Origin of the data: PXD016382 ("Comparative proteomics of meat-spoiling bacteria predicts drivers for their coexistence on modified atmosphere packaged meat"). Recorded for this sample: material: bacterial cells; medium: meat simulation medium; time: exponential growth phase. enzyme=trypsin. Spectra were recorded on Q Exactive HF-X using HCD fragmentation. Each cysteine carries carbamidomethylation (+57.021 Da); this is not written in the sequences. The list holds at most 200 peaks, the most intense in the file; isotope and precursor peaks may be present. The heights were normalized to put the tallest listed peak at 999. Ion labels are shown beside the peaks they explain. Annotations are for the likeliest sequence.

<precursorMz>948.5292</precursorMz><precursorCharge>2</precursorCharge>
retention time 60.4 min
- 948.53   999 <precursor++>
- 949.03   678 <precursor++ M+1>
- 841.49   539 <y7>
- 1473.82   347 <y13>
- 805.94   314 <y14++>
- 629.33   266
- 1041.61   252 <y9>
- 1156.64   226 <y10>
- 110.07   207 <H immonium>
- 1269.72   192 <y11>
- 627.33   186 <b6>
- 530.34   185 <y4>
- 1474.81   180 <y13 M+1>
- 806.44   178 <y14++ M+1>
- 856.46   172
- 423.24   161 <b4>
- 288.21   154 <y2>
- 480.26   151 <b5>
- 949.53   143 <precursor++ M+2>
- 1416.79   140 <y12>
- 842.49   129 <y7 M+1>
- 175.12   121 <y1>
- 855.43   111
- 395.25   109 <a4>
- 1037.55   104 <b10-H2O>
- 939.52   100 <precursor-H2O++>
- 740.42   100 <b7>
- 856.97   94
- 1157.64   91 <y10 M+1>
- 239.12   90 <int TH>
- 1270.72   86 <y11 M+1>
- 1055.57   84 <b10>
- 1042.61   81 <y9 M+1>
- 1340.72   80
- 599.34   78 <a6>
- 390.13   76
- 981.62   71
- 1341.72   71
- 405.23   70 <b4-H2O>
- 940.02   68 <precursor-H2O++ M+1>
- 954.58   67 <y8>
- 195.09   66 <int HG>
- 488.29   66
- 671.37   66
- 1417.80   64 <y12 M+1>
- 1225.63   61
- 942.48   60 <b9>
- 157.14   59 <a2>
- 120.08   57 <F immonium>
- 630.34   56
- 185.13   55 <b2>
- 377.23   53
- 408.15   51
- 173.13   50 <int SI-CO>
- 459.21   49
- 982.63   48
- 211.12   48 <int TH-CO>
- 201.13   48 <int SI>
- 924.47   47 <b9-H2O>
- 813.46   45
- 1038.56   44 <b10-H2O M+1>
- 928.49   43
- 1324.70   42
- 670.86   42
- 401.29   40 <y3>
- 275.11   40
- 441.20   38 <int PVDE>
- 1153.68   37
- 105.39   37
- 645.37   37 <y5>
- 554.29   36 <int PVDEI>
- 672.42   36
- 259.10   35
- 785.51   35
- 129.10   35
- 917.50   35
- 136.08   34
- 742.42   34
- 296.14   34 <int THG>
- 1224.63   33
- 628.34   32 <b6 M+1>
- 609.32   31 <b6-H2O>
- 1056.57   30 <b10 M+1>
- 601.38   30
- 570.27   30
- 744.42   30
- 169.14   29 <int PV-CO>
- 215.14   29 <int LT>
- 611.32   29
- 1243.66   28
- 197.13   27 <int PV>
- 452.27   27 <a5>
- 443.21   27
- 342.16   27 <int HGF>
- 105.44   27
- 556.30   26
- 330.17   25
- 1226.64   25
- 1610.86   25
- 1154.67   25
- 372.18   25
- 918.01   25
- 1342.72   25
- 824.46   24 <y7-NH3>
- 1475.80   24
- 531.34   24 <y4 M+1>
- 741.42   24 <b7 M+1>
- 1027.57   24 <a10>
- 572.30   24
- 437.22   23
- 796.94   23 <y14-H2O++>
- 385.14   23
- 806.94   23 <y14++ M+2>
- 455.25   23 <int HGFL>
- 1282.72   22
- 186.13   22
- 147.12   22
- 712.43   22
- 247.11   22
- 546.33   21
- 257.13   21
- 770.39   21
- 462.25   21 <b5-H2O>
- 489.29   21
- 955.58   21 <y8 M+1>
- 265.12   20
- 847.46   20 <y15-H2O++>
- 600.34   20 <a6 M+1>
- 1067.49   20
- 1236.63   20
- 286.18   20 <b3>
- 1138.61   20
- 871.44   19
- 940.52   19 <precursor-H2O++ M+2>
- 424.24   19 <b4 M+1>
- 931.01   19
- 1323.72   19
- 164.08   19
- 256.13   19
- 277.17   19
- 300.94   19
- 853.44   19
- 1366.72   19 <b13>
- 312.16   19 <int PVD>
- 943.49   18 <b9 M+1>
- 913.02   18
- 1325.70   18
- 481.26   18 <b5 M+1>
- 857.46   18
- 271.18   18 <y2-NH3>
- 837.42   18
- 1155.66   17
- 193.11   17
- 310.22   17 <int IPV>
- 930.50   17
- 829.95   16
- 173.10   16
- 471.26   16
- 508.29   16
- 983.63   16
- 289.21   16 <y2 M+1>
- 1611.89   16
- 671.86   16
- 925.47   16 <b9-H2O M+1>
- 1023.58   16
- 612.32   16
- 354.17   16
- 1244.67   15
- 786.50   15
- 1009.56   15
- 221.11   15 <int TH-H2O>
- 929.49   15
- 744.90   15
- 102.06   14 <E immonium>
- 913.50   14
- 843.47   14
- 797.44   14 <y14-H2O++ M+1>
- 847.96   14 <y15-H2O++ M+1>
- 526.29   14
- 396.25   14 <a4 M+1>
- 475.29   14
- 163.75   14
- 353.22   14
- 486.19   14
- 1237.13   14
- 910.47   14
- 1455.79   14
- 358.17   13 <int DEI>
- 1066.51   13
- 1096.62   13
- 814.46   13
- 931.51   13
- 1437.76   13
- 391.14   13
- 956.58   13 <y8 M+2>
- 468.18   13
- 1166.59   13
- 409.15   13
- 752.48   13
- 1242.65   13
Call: ALTHGFLDSIPVDEILR
How sure: 0.99
PTMs: none; Elemental formula: C86H138N22O26; Monoisotopic mass: 1895.0153 Da; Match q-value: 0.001; Species: Carnobacterium divergens; Neutral mass: 1895.044 Da; Residues the ladder does not order: A1-L2, P11-V12